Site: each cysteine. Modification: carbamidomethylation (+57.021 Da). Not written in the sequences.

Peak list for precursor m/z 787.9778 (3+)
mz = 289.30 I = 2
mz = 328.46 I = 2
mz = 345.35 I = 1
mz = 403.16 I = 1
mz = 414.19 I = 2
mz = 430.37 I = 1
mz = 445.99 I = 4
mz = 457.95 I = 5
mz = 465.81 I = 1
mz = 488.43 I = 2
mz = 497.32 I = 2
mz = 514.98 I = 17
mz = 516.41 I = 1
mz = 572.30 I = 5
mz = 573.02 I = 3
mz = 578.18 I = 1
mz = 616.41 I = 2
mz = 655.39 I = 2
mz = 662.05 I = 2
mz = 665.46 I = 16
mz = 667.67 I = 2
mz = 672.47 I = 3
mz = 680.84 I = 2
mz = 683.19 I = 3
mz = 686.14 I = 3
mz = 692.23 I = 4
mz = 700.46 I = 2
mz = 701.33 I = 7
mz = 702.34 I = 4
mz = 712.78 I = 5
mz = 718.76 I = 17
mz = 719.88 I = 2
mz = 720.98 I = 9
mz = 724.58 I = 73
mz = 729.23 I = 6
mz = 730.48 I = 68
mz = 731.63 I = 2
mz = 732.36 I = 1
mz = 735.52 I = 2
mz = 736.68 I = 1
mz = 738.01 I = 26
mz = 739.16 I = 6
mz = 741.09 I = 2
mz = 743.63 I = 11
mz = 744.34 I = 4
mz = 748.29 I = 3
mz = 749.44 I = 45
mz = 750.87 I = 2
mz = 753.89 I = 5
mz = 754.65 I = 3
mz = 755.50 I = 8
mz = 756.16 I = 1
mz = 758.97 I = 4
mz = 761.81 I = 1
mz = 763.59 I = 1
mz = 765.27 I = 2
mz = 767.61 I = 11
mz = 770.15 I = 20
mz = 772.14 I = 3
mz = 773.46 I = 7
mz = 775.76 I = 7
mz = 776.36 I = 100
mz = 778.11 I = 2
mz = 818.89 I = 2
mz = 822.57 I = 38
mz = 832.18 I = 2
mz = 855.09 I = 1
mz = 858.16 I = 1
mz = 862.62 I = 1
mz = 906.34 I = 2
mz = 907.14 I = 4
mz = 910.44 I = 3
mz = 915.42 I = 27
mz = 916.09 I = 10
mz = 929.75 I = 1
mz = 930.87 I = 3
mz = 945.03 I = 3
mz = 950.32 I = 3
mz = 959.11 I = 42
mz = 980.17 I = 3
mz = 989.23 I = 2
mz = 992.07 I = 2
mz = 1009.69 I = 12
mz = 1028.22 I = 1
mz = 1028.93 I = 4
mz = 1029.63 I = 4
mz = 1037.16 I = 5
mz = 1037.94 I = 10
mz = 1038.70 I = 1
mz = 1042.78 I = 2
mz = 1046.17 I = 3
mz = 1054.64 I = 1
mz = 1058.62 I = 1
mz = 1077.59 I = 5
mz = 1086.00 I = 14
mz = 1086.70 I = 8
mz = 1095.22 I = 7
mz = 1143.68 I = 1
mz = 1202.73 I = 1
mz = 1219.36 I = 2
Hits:
1. (ac)-MNGTSWADQWDNSGDS(ph)AKGGR 90%
2. (ac)-MNGTSWADQWDNS(ph)GDSAKGGR 5%
PTMs: acetylation on the N-terminus and phosphorylation on S16
Mass error: -0.1 ppm
Bond coverage: 9 of 20
Measured neutral mass: 2360.912 Da
Annotation under the best match: 514.98 -> y10++ | 572.30 -> y11++ | 665.46 -> y12++ | 672.47 -> y7-H3PO4 | 701.33 -> b6-H2O | 724.58 -> b12++ or y20-H2O+++ | 730.48 -> y20+++ | 738.01 -> y14-H3PO4++ | 770.15 -> y7 | 822.57 -> y15++ | 915.42 -> y16++ | 959.11 -> y17++ | 989.23 -> y19-H3PO4++ | 1009.69 -> y18++ | 1095.22 -> y20++

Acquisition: Sampled organism(s): Arabidopsis thaliana. Guard cell protoplasts, TCA precipitation, urea lysis, reduction/alkylation, Lys-C/trypsin digestion, HAMMOC titania phosphopeptide enrichment, nanoLC C18 (80 min gradient), LTQ-Orbitrap DDA. The sample: material: guard cell protoplasts; extract: phosphopeptide enrichment (HAMMOC titania). Digestion protease: trypsin. The spectra were recorded on LTQ Orbitrap. The fragment scans are low resolution (about ±0.5 m/z).